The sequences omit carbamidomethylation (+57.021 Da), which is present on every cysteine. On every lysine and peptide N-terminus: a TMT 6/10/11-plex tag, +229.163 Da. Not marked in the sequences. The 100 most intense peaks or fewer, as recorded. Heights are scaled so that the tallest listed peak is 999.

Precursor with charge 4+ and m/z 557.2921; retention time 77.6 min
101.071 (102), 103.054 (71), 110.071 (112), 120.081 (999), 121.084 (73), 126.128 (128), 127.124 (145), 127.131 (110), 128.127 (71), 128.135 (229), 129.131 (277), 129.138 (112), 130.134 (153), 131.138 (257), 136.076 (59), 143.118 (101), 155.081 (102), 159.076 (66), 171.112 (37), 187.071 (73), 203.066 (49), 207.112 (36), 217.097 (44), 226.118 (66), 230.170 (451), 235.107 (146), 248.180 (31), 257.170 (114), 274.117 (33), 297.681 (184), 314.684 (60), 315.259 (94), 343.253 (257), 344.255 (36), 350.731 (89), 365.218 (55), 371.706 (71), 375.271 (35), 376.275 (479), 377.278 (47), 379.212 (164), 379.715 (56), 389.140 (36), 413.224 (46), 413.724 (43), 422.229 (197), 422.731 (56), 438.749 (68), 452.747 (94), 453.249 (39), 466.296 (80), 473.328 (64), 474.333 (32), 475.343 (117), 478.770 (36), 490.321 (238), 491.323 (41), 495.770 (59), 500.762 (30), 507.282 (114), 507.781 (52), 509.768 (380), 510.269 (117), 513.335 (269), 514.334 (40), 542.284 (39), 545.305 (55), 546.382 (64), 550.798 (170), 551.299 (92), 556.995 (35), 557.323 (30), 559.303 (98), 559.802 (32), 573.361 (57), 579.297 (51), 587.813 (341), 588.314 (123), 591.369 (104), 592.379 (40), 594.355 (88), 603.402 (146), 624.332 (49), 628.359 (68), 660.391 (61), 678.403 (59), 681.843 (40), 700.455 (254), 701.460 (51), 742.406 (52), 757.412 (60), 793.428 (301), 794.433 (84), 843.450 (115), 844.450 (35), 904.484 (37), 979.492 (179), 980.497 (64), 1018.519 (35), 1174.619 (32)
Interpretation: IFTSDADFSGITNDHK, 99%
PTMs: only the fixed ones
Elemental formula: C93[13C]8H154N22[15N]2O32
Calculated monoisotopic mass: 2225.1370 Da
Precursor mass error: +1.0 ppm
Explained intensity: 67%
Bonds covered: 15 of 15
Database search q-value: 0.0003
Taxon: Bos taurus
Order not fixed by the main ion series: none
Marked peaks: y1 (376.275), y2 (513.335), y2 2+ (257.170), y3 (628.359), y3 2+ (314.684), y4 (742.406), y4 2+ (371.706), y5 (843.450), y5 2+ (422.229), y6 2+ (478.770), y7 2+ (507.282), y8 2+ (550.798), y9 2+ (624.332), y10 2+ (681.843), b1 (343.253), b2 (490.321), b3 (591.369), b4 (678.403), b5 (793.428), b7 (979.492), y5-H2O 2+ (413.224), y8-NH3 2+ (542.284), b3-H2O (573.361), b4-H2O (660.391), a1 (315.259), internal GI-CO (143.118), internal DA-CO (159.076), internal GI (171.112), internal DA (187.071), internal SD (203.066), internal FS-CO (207.112), internal FS-H2O (217.097), internal FS (235.107), immonium H (110.071), immonium F (120.081), whole tag (230.170), reporter ion (126.128), reporter ion (127.124), reporter ion (127.131), reporter ion (128.127), reporter ion (128.135), reporter ion (129.131), reporter ion (129.138), reporter ion (130.134), reporter ion (131.138), immonium F 13C (121.084), b1 13C (344.255), y1 13C (377.278), y5-H2O 2+ 13C (413.724), y5 2+ 13C (422.731), b2 13C (491.323), y7 2+ 13C (507.781), y2 13C (514.334), y8 2+ 13C (551.299), b5 13C (794.433), y5 13C (844.450), b7 13C (980.497)
Probably mixed in: VHQYFNVGLIQPGAVK, 4+, precursor 557.83. Ions: b2 (466.296), y2 (475.343), y3 (546.382), b3 (594.355), y4 (603.402), y5 (700.455), b5 (904.484), b8 (1174.619)

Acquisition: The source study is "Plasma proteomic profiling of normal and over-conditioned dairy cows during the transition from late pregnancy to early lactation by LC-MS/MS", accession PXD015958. The sample derives from Bos taurus. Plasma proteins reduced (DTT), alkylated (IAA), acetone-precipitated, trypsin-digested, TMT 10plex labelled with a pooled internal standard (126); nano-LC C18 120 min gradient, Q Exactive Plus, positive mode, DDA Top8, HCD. Experimental condition: strain: Holstein; material: blood plasma. Digestion of the proteins employed trypsin. Recorded on Q Exactive Plus.